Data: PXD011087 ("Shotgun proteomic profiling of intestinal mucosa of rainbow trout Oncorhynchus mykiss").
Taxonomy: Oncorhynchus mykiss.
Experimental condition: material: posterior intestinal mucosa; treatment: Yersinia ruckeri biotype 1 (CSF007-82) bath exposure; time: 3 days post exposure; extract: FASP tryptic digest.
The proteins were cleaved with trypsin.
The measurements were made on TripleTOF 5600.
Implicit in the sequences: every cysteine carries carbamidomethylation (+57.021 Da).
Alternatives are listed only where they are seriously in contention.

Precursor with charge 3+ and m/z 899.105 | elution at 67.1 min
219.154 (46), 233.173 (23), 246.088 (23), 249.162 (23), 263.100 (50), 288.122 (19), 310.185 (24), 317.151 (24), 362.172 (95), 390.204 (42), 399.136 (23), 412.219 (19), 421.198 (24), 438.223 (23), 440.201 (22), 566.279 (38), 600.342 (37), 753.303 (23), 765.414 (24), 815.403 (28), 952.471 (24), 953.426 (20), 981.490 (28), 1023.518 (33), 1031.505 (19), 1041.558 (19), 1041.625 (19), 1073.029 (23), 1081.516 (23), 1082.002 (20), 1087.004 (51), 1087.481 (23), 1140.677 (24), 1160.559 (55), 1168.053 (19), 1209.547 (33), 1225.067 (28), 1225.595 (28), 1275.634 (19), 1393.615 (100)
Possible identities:
1. VFDATTNTLTIGWDHAEGTVQQYK | fairly high
Mods: none
Calculated mass: 2694.2926 Da
Neutral mass: 2694.293 Da
Residues the ladder does not order: V1-F2, A4-T5, T6-D14, G18-K24
Assignments:
b3 362.172
y10 1160.559
y9 1023.518
y22(2+) 1225.067
y8 952.471
y19(2+) 1081.516
y19-NH3(2+) 1073.029
y7(2+) 412.219